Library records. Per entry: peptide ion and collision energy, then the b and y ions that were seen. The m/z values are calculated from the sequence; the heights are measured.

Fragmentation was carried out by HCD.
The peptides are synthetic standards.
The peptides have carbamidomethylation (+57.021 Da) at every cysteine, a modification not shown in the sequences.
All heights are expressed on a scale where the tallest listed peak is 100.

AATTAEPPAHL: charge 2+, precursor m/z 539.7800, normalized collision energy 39
143.08:14% "b(2)"
244.13:6% "b(3)"
267.66:3% "y(5)++"
269.16:28% "y(2)"
340.20:4% "y(3)"
345.18:2% "b(4)"
437.25:19% "y(4)"
534.30:100% "y(5)"
663.35:3% "y(6)"
734.38:6% "y(7)"
835.43:4% "y(8)"
936.48:1% "y(9)"

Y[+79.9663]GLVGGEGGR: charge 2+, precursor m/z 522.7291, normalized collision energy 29
289.16:6% "y(3)"
301.06:15% "b(2)"
316.16:1% "y(7)++"
414.14:30% "b(3)"
418.20:2% "y(4)"
475.23:11% "y(5)"
513.21:3% "b(4)"
532.25:100% "y(6)"
570.23:1% "b(5)"
631.32:43% "y(7)"
744.40:3% "y(8)"
801.42:3% "y(9)"

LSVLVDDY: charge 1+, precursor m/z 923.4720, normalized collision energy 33
182.08:11% "y(1)"
201.12:18% "b(2)"
297.11:18% "y(2)"
300.19:100% "b(3)"
412.14:10% "y(3)"
413.28:48% "b(4)"
511.20:8% "y(4)"
512.34:6% "b(5)"
624.29:5% "y(5)"
627.37:2% "b(6)"

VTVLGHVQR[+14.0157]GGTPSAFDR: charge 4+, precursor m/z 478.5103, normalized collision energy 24
175.12:3% "y(1)"
201.12:15% "b(2)"
219.11:1% "y(3)++"
290.15:2% "y(2)"
346.67:5% "y(6)++"
407.24:1% "b(12)+++"
437.21:7% "y(3)"
481.25:4% "y(13)+++"
500.26:13% "y(14)+++"
508.25:6% "y(4)"
537.95:30% "y(15)+++"
570.97:94% "y(16)+++"
595.28:4% "y(5)"
603.30:5% "y(11)++"
604.66:100% "y(17)+++"
610.35:9% "b(12)++"
652.84:9% "y(12)++"
692.34:3% "y(6)"
702.39:5% "b(14)++"
721.37:4% "y(13)++"
737.91:1% "b(15)++"
749.88:18% "y(14)++"
806.42:12% "y(15)++"

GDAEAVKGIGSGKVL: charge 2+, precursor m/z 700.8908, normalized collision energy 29
132.10:1% "y(1)"
173.06:7% "b(2)"
231.17:18% "y(2)"
244.09:26% "b(3)"
359.27:5% "y(3)"
373.14:18% "b(4)"
416.29:5% "y(4)"
429.77:2% "y(9)++"
444.17:33% "b(5)"
479.31:1% "y(10)++"
503.32:3% "y(5)"
514.83:5% "y(11)++"
543.24:28% "b(6)"
560.34:15% "y(6)"
579.35:4% "y(12)++"
585.81:10% "b(13)++"
614.87:21% "y(13)++"
635.34:100% "b(14)++"
671.34:3% "b(7)"
672.38:2% "y(14)++"
673.42:3% "y(7)"
730.45:19% "y(8)"
841.44:18% "b(9)"
858.54:20% "y(9)"
898.46:4% "b(10)"
957.61:9% "y(10)"
985.49:6% "b(11)"
1028.65:9% "y(11)"
1042.52:10% "b(12)"
1157.69:2% "y(12)"
1170.61:15% "b(13)"

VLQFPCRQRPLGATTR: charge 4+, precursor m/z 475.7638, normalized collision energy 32
175.12:3% "y(1)"
213.16:4% "b(2)"
471.59:6% "y(12)+++"
505.27:1% "y(5)"
520.61:17% "y(13)+++"
563.30:100% "y(14)+++"
600.99:56% "y(15)+++"
706.88:1% "y(12)++"
715.41:3% "y(7)"

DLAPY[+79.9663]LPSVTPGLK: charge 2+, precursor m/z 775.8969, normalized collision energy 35
147.11:12% "y(1)"
229.12:42% "b(2)"
260.20:8% "y(2)"
300.16:4% "b(3)"
317.22:5% "y(3)"
399.74:4% "y(8)++"
414.27:100% "y(4)"
515.32:26% "y(5)"
614.39:5% "y(6)"
626.32:93% "y(11)++"
661.84:6% "y(12)++"
701.42:7% "y(7)"
798.47:85% "y(8)"
911.56:24% "y(9)"
1154.59:12% "y(10)"
1251.64:14% "y(11)"

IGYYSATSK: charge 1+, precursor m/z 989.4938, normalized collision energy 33
147.11:17% "y(1)"
234.14:39% "y(2)"
334.18:74% "b(3)"
335.19:65% "y(3)"
406.23:69% "y(4)"
493.26:100% "y(5)"
584.27:9% "b(5)"
655.31:11% "b(6)"
656.33:65% "y(6)"
819.39:23% "y(7)"
876.41:27% "y(8)"